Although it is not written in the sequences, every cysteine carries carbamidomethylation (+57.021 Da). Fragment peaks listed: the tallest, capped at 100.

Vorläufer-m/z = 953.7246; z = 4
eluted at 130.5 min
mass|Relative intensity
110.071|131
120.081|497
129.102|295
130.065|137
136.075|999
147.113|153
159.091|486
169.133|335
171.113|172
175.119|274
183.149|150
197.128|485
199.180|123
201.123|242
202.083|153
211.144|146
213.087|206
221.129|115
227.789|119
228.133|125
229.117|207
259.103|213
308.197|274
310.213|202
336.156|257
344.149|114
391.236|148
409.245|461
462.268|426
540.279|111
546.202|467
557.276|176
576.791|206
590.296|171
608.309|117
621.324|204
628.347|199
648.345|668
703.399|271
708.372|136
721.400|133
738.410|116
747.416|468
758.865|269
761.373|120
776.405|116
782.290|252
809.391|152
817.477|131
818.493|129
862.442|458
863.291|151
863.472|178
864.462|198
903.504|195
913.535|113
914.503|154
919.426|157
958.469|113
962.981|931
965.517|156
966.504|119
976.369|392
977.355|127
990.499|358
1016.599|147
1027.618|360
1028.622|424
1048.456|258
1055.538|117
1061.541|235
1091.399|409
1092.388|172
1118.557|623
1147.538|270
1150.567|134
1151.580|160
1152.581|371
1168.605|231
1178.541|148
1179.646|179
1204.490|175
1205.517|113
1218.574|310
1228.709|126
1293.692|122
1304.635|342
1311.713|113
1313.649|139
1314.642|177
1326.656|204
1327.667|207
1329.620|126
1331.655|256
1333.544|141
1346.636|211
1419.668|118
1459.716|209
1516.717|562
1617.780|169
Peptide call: SNGLGPVLSGNTAYPVISCPPITPDWGAQDVWSSLR
Match probability: 99%
Close rivals: nothing close
Mods: only the fixed ones | Molecular formula: C170H259N45O53S | Monoisotopic mass: 3810.8676 Da | Cleavages seen: 18 of 35 | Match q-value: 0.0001 | Observed mass: 3810.869 Da | Residues whose order the peaks leave open: S1-N2, L4-L8, S9-A13, P15-C19, P20-I22, S33-L35
Assignments:
| m/z | ion |
|---|---|
| 136.075 | imm(Y) |
| 159.091 | imm(W) |
| 175.119 | y1 |
| 202.083 | b2 |
| 228.133 | internal GLG |
| 259.103 | b3 |
| 308.197 | internal PPI |
| 310.213 | internal PVL |
| 336.156 | internal TAY |
| 409.245 | internal PPIT |
| 462.268 | y4 |
| 557.276 | internal PVISC |
| 608.309 | b7-NH3 |
| 621.324 | internal PPITPD |
| 648.345 | y5 |
| 738.410 | b8 |
| 747.416 | y6 |
| 758.865 | y13++ |
| 809.391 | y14++ |
| 862.442 | y7 |
| 864.462 | b10-H2O |
| 962.981 | y17++ |
| 990.499 | y8 |
| 1061.541 | y9 |
| 1118.557 | y10 |
| 1151.580 | b13-NH3 |
| 1168.605 | b13 |
| 1304.635 | y11 |
| 1313.649 | b14-H2O |
| 1314.642 | b14-NH3 |
| 1331.655 | b14 |
| 1419.668 | y12 |
| 1516.717 | y13 |
| 1617.780 | y14 |

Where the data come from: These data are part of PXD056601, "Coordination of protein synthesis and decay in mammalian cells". Sample from Mus musculus. enzyme=trypsin. The instrument was Orbitrap Exploris 480, and the fragmentation method was HCD.